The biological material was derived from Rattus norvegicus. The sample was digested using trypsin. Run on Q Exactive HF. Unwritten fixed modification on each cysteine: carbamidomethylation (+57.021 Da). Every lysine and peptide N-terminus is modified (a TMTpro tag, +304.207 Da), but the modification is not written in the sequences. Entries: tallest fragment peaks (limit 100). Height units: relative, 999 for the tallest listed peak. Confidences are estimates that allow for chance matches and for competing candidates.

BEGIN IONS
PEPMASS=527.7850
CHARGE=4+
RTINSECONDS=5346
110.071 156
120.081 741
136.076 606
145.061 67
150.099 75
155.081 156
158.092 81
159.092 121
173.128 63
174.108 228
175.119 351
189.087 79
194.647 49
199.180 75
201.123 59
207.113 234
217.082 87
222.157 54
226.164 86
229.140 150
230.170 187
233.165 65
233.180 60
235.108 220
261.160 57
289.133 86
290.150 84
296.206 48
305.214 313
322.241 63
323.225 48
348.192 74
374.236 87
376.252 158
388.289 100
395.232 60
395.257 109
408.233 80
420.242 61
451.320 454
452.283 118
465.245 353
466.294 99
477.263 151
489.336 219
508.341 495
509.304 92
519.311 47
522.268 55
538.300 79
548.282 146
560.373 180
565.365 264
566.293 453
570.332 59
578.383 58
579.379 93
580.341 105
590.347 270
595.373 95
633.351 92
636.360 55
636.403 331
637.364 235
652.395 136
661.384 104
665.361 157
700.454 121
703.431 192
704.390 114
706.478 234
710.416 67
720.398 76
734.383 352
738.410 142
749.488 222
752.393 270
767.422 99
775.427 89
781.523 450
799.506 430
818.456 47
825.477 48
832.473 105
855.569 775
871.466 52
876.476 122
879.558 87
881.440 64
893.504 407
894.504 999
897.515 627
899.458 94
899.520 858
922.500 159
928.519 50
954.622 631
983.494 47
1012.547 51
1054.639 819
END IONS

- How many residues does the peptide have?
  14 amino acid residues.

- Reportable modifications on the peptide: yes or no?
  The answer is no.

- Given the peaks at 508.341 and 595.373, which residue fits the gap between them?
  The gap comes to 87.032. The residue that fits is serine (S), residue mass 87.032.

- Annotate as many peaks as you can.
  120.081 → imm(F)
226.164 → y1++
305.214 → intact tag
348.192 → int. SFL
451.320 → y1
465.245 → b1
508.341 → y2
538.300 → a2
548.282 → b2-H2O
566.293 → b2
595.373 → y3
637.364 → a3
652.395 → y4
665.361 → b3
734.383 → b4-H2O
752.393 → b4
767.422 → y5
871.466 → a5
899.458 → b5
983.494 → y7
1012.547 → b6

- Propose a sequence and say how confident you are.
  CTVSFLLSEDGSGK
Confidence: secure
Could also be: none close

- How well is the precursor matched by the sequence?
  The calculated m/z is 527.7852, so the error is -0.4 ppm.

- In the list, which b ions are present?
  b1, b2, b3, b4, b5 and b6.

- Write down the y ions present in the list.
  y1, y2, y3, y4, y5 and y7.